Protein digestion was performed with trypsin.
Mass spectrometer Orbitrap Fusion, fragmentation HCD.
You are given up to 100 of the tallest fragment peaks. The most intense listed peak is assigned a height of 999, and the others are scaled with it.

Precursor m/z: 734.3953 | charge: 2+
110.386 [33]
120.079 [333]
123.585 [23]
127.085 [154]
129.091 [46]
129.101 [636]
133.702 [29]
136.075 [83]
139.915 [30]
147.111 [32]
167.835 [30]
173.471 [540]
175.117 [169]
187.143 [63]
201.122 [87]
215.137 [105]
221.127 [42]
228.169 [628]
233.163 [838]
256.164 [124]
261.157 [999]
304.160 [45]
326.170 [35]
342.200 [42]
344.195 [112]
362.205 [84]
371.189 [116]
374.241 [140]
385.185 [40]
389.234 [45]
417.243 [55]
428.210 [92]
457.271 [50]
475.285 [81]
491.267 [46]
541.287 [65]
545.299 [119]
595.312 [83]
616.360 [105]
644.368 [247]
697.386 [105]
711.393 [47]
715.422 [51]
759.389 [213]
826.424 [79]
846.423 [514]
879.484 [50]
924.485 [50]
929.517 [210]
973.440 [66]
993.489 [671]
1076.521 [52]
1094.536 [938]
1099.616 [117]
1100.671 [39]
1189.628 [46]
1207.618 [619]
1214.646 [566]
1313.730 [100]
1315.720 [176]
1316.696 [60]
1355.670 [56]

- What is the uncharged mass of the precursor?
  1466.776 Da, obtained as 2 × (m/z − 1.00728).

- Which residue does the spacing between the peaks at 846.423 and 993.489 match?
  Subtraction gives 147.066, which matches the residue mass of phenylalanine (F) (147.068).

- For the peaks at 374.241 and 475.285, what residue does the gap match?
  Gap: 101.044 | Match: threonine (T) | Residue mass: 101.048

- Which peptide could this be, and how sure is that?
  IFLTFSDVQLER
Estimated probability: 99%
Also possible: n/a

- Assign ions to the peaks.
  immonium F: 120.079
y1: 175.117
int LT-CO: 187.143
int LT: 215.137
a2: 233.163
b2: 261.157
y2: 304.160
int FLT-H2O: 344.195
int FLT: 362.205
int QLE: 371.189
b3: 374.241
y3: 417.243
b4-H2O: 457.271
b4: 475.285
y4: 545.299
y10-H2O++: 595.312
y5: 644.368
y6: 759.389
y7: 846.423
y8: 993.489
y9-H2O: 1076.521
y9: 1094.536
y10: 1207.618